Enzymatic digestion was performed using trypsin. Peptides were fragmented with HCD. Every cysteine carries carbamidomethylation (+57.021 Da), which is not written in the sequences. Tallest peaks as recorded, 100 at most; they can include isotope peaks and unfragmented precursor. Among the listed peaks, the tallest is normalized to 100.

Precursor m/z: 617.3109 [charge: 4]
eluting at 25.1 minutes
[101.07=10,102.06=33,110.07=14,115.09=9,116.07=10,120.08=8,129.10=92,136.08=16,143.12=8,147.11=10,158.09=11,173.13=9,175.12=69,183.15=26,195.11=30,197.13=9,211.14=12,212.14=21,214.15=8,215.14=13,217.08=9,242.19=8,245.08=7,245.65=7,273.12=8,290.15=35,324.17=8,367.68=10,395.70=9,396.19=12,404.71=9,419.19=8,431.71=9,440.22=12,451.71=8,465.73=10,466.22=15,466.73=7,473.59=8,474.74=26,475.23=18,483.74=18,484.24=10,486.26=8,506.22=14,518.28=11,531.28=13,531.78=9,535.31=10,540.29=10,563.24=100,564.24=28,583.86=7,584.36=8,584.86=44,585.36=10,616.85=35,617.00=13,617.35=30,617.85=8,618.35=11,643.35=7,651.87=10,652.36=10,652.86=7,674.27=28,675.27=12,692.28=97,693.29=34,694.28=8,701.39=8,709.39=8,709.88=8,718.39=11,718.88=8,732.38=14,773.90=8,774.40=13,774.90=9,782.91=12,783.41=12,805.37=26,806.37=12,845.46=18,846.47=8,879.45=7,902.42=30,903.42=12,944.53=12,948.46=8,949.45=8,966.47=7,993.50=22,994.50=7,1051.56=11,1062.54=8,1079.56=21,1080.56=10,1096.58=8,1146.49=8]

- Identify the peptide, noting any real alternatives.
  QIRHESGASIKIDEPLEGSEDR (secure, 99%)

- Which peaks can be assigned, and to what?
  175.12 y1 +R | 290.15 y2 +D | 419.19 y3 +E | 506.22 y4 +S | 563.24 y5 +G | 692.28 y6 +E | 805.37 y7 +L | 902.42 y8 +P | 451.71 y8(2+) | 1146.49 y10 +DE | 535.31 b4 | 404.71 b7(2+) +ESG | 879.45 b8 +A | 440.22 b8(2+) | 966.47 b9 +S | 483.74 b9(2+) | 1079.56 b10 +I | 540.29 b10(2+) | 718.39 b13(2+) +KID | 782.91 b14(2+) +E | 158.09 y1-NH3 | 273.12 y2-NH3 | 674.27 y6-H2O | 518.28 b4-NH3 | 324.17 b5-NH3(2+) | 367.68 b6-NH3(2+) | 395.70 b7-H2O(2+) | 396.19 b7-NH3(2+) | 431.71 b8-NH3(2+) | 948.46 b9-H2O | 949.45 b9-NH3 | 474.74 b9-H2O(2+) | 1062.54 b10-NH3 | 531.28 b10-H2O(2+) | 651.87 b12-H2O(2+) | 709.39 b13-H2O(2+) | 709.88 b13-NH3(2+) | 773.90 b14-H2O(2+) | 774.40 b14-NH3(2+) | 101.07 a1 | 214.15 a2 | 1051.56 a10 | 183.15 int PL-CO | 211.14 int PL | 217.08 int ES | 242.19 int IK | 245.08 int DE | 484.24 int PLEGS | 486.26 int KIDE | 102.06 immonium E | 110.07 immonium H | 531.78 b10-H2O(2+)+i | 564.24 y5+i | 652.36 b12-H2O(2+)+i | 675.27 y6-H2O+i | 693.29 y6+i | 718.88 b13(2+)+i | 774.90 b14-NH3(2+)+i | 783.41 b14(2+)+i | 806.37 y7+i | 903.42 y8+i | 1080.56 b10+i

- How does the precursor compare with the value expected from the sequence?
  The expected m/z is 617.3109, making the error -0.1 ppm.

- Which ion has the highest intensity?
  The peak at m/z 563.24 belongs to y5, i.e. the last 5 residues (GSEDR), charge 1+.

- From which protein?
  Heterogeneous nuclear ribonucleoprotein K (HNRNPK, P61978), residues 412 to 433.